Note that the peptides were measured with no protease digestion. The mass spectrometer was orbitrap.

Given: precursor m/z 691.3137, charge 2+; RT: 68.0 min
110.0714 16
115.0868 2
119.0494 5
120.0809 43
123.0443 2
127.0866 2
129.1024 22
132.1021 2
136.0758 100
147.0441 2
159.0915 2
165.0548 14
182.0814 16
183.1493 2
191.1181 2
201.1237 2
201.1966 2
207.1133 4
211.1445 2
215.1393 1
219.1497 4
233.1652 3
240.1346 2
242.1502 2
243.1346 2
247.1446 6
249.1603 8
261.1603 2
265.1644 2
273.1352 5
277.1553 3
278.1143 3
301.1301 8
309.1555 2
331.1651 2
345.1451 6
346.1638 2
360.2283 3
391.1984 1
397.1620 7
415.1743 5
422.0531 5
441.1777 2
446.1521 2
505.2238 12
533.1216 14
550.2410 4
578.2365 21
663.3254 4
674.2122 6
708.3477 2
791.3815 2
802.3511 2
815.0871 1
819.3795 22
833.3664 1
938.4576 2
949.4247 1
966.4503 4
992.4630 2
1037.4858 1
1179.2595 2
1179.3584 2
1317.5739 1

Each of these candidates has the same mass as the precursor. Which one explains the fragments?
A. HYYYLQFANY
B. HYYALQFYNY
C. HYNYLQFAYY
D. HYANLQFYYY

Select C (HYNYLQFAYY).

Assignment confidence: almost certain, 99%
Fragment assignments:
* 110.0714 = H immonium
* 120.0809 = F immonium
* 136.0758 = Y immonium
* 182.0814 = y1
* 242.1502 = int. LQ
* 249.1603 = int. YL-CO
* 273.1352 = a2
* 277.1553 = int. YL
* 278.1143 = int. YN
* 301.1301 = b2
* 345.1451 = y2
* 346.1638 = b5 2+
* 391.1984 = int. NYL
* 397.1620 = b3-H2O
* 415.1743 = b3
* 441.1777 = int. YNY
* 550.2410 = a4
* 578.2365 = b4
* 791.3815 = a6
* 802.3511 = b6-NH3
* 819.3795 = b6
* 938.4576 = a7
* 949.4247 = b7-NH3
* 966.4503 = b7
* 1037.4858 = b8